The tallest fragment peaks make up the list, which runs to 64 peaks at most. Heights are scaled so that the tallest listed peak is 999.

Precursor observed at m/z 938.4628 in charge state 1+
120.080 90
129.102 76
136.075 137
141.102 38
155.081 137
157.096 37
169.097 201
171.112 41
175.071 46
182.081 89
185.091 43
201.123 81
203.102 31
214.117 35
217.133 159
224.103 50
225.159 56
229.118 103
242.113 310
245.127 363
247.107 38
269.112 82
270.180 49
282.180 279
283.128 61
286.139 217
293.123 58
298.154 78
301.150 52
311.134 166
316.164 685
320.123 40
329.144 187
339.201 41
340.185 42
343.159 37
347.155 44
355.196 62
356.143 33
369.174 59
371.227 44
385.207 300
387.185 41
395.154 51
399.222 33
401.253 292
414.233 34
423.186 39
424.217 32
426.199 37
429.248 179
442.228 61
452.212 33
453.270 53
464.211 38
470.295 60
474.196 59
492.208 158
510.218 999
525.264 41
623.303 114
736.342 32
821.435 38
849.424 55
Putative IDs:
1. FPALPGSSY [99%]
Elemental formula: C45H63N9O13
Theoretical neutral mass: 937.4545 Da
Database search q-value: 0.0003
Measured neutral mass: 937.456 Da
Residues the ladder does not order: F1-P2, P5-G6
Fragment matches:
510.218,y5
316.164,b3
245.127,b2
242.113,internal PGS
401.253,a4
282.180,internal PAL
169.097,internal PA
329.144,internal PGSS
429.248,b4
217.133,a2
492.208,y5-18
136.075,imm. Y
155.081,internal PG
623.303,y6
120.080,imm. F
182.081,y1
269.112,y2
355.196,internal LPGS
395.154,y4-18
224.103,internal PGS-18
175.071,internal SS
339.201,internal ALPG
141.102,internal PA-28
356.143,y3

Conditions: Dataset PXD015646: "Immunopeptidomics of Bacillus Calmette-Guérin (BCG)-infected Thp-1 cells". Experimental condition: organism: Homo sapiens infected with Mycobacterium bovis BCG; strain: THP-1; material: macrophage-like cells (PMA-differentiated); treatment: infection with BCG-GFP; extract: HLA class I-bound peptides (W6/32 immunoprecipitation); fraction: pooled odd HPLC fractions. The peptides were not produced by a protease digestion step. Measured on Orbitrap Fusion Lumos.